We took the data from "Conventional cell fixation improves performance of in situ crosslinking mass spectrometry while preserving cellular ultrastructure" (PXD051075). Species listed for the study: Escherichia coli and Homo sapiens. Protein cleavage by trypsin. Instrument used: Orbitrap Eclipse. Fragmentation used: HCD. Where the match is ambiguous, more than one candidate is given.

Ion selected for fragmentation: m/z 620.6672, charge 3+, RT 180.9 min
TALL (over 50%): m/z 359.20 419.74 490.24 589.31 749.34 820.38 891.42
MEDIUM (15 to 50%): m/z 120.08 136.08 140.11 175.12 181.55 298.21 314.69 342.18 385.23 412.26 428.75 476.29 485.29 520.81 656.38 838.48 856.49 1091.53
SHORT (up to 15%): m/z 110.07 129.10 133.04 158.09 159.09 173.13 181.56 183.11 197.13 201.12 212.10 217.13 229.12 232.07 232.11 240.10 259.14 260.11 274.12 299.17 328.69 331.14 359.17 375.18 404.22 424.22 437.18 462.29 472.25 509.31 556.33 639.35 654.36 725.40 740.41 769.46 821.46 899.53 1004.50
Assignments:
120.08	imm. F
133.04	imm. C(cam)
158.09	y1-NH3
173.13	int LS-CO
175.12	y1
183.11	int LS-H2O
201.12	int LS
212.10	int NP
232.07	int AC(+57.02)
232.11	int C(+57.02)V-CO
260.11	int C(+57.02)V
298.21	b2
299.17	int K(+56.03)N
328.69	b5(2+)
331.14	int AC(+57.02)V
342.18	y3-NH3
359.17	int NPF
359.20	y3
375.18	y6(2+)
385.23	b6(2+)
412.26	b3
419.74	b7-H2O(2+)
428.75	b7(2+)
472.25	int NPFL
476.29	b8-H2O(2+)
485.29	b8(2+)
490.24	y4
509.31	b4
520.81	b9(2+)
556.33	b10(2+)
589.31	y5
639.35	b5-NH3
656.38	b5
749.34	y6
769.46	b6
820.38	y7
838.48	b7-H2O
856.49	b7
891.42	y8
1004.50	y9
1091.53	y10
Assignment: IK(+56.03)NPFLSLAAC(+57.02)VMPSR, probability 0.45
Neutral mass: 1858.980 Da